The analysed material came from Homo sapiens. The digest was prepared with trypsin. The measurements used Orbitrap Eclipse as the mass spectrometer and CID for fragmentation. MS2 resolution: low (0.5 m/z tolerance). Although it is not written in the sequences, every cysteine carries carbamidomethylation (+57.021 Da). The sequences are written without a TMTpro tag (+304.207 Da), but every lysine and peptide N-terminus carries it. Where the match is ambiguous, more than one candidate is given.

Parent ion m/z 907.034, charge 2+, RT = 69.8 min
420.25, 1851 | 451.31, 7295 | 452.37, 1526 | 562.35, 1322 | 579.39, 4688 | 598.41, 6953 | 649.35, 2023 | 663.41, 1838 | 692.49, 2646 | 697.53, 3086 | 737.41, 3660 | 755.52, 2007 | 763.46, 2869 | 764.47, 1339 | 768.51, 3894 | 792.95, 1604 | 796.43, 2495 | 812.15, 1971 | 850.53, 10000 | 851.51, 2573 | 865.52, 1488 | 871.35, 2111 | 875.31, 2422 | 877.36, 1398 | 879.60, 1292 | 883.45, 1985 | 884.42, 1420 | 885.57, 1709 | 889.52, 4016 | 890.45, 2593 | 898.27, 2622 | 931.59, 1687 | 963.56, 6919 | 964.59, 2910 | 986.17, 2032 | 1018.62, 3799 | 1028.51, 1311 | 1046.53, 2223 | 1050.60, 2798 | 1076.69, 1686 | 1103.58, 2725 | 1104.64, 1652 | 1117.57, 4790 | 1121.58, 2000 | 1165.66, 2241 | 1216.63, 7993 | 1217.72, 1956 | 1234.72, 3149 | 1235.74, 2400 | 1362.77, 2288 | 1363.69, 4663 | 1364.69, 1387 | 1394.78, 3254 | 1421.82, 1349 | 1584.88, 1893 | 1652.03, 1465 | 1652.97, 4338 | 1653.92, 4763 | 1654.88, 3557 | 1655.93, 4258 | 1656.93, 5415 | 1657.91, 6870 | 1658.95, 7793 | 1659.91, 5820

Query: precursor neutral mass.
From (m/z − 1.00728) × 2 we get 1812.053 Da.

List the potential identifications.
  SSEELLSALQK (prob. 0.99)

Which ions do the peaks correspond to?
451.31 y1 or a2; 562.35 y2-NH3; 579.39 y2; 692.49 y3; 737.41 b4; 763.46 y4; 764.47 y4 isotope; 850.53 y5; 851.51 y5 isotope; 898.27 parent-H2O++; 963.56 y6 or b6; 1050.60 b7; 1076.69 y7; 1103.58 b8-H2O; 1104.64 b8-H2O isotope; 1121.58 b8; 1234.72 b9; 1235.74 b9 isotope; 1362.77 b10; 1421.82 y10

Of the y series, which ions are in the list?
y2, y3, y4, y5, y7 and y10.